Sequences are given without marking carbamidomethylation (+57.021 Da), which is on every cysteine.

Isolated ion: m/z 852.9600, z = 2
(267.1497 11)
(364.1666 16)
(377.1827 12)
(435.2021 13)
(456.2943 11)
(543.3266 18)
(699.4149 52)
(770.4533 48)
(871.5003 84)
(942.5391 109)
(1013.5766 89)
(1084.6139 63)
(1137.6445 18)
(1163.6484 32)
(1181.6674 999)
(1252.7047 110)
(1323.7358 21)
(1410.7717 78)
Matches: {"FFSAAPAAATAGVSPLAR": "99%"}
Monoisotopic mass: 1703.8995 Da; Intensity explained: 99%; Neutral mass: 1703.905 Da; Specificity: one end was not made by the enzyme; Order not shown by the fragments: G12-V13, P15-R18
Identified fragments:
| m/z | ion |
|---|---|
| 267.1497 | a2 |
| 364.1666 | b3-18 |
| 377.1827 | int FSAA |
| 435.2021 | b4-18 |
| 456.2943 | y4 |
| 543.3266 | y5 |
| 699.4149 | y7 |
| 770.4533 | y8 |
| 871.5003 | y9 |
| 942.5391 | y10 |
| 1013.5766 | y11 |
| 1084.6139 | y12 |
| 1163.6484 | y13-18 |
| 1181.6674 | y13 |
| 1252.7047 | y14 |
| 1323.7358 | y15 |
| 1410.7717 | y16 |

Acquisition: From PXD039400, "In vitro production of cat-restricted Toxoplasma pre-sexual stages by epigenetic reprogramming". Species in the dataset: Homo sapiens and Toxoplasma gondii RH. Sample conditions: strain: RH AP2XII-1 mAID / AP2XI-2 mAID; material: infected human foreskin fibroblast cells; genotype: AP2XII-1 and AP2XI-2 conditional double knockdown (auxin-inducible degron); treatment: indole-3-acetic acid (AP2 depletion); time: 48 h; medium: DMEM with 10% fetal bovine serum. The proteins had been digested by trypsin. Instrument = Q Exactive HF.